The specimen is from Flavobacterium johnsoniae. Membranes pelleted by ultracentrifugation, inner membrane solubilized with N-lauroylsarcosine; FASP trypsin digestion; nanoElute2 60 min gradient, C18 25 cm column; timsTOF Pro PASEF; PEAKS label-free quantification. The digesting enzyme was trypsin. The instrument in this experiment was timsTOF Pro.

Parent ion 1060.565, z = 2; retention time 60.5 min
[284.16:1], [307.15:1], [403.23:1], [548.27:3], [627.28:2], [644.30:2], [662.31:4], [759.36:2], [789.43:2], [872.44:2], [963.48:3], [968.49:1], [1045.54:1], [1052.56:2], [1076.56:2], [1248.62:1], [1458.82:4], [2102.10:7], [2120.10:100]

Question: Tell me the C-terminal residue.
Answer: R, that is, arginine.

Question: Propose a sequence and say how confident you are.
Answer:
1. SPVYTNPIATISSSWLDIR, probability 99%

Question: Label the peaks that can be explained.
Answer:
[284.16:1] b3, [307.15:1] unknown, [403.23:1] y3, [548.27:3] b5, [627.28:2] unknown, [644.30:2] b6-H2O, [662.31:4] b6, [759.36:2] b7, [789.43:2] y6, [872.44:2] b8, [963.48:3] y8, [968.49:1] y17²⁺, [1045.54:1] unknown, [1052.56:2] unknown, [1076.56:2] y9, [1248.62:1] unknown, [1458.82:4] unknown, [2102.10:7] unknown, [2120.10:100] p

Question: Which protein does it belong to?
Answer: Susd and RagB outer membrane lipoprotein (SAMN05444388_10227, A0A1M5IBB6), residues 266 to 284.

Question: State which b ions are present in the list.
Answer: b3, b5, b6, b7 and b8.

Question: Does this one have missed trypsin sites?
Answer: Missed cleavages: none.